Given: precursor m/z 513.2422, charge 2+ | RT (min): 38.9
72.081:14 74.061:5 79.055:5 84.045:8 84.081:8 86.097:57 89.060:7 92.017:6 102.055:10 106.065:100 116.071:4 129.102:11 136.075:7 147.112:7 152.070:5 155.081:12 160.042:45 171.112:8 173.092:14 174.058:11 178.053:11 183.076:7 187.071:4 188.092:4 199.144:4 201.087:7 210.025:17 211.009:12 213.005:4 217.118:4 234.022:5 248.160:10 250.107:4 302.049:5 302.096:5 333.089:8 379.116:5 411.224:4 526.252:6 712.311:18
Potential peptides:
  EALGEDYTK, 0.99
Formula: C44H68N10O18
Backbone bonds with an ion: 6 of 8
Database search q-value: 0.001
Protein: Ribosomal RNA small subunit methyltransferase A (ksgA, A0R3D9)
Observed mass: 1024.470 Da
Order taken from the database: E1-A2, G4-E5
Fragment ions: 74.06: immonium T, 84.05: immonium E-H2O, 84.08: immonium K-NH3, 86.10: immonium L/I, 102.06: a1, 129.10: y1-H2O, 136.08: immonium Y, 147.11: y1, 173.09: a2, 183.08: b2-H2O, 201.09: b2, 248.16: y2, 302.10: GED internal, 411.22: y3, 526.25: y4, 712.31: y6

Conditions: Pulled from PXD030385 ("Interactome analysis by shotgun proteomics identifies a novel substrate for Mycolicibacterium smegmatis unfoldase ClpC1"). The sample was prepared from Mycolicibacterium smegmatis MC2 155. Recorded for this sample: strain: MC2155; treatment: anti-FLAG co-immunoprecipitation. enzyme=trypsin. The spectra were recorded on Q Exactive.